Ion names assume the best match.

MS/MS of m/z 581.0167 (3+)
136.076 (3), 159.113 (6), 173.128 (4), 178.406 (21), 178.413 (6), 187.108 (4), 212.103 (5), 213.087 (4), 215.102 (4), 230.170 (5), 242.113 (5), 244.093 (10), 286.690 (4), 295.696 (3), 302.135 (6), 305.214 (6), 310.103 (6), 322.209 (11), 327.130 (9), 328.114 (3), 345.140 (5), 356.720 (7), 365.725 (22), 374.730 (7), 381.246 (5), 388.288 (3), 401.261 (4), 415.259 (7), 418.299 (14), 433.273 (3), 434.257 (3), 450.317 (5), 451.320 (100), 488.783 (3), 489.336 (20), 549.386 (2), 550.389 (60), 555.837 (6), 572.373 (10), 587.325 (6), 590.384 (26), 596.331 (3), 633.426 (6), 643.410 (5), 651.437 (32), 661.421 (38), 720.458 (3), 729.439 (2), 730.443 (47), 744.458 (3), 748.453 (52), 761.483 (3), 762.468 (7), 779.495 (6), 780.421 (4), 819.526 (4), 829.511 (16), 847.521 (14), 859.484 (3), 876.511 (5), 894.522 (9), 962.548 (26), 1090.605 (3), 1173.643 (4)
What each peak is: y1 451.320 | y2 550.389 | y3 651.437 | y4 779.495 | y5 894.522 | b1 418.299 | b2 489.336 | b3 590.384 | b4 661.421 | b5 748.453 | b6 847.521 | b7 962.548 | b8 1090.605 | y3-H2O 633.426 | y4-H2O 761.483 | y4-NH3 762.468 | y4-H2O++ 381.246 | y5-H2O 876.511 | y6-NH3++ 488.783 | b3-H2O 572.373 | b4-H2O 643.410 | b5-H2O 730.443 | b6-H2O 829.511 | b9-H2O 1173.643 | a5 720.458 | a6 819.526 | int. SV-CO 159.113 | int. SV 187.108 | int. VD 215.102 | int. DQ 244.093 | int. SVD 302.135 | int. DQT-H2O 327.130 | int. DQT 345.140 | whole tag 305.214
Possible identities:
- [+304.2071]-LATASVDQTVK[+304.2071], very high
Precursor error: +0.2 ppm; Explained intensity: 77%; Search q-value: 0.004; From protein: DNA damage-binding protein 2 (DDB2, Q92466); Position in protein: 258-268; Peptide ends: one end was not made by the enzyme

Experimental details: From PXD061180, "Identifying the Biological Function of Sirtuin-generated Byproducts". Organism(s): Homo sapiens. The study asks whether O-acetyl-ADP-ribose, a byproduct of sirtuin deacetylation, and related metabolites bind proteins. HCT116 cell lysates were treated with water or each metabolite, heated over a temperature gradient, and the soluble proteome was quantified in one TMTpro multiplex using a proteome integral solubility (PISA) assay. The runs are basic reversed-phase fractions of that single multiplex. Conditions of this sample: strain: HCT116; material: cell lysate; extract: soluble fraction after 48-58 °C heat gradient; multiplexed treatments: water control, O-acetyl-ADP-ribose, ADP-ribose, nicotinamide, NAD, AMP (1 mM each). Digestion protease: trypsin. Spectra from Orbitrap Fusion Lumos, fragmentation method HCD.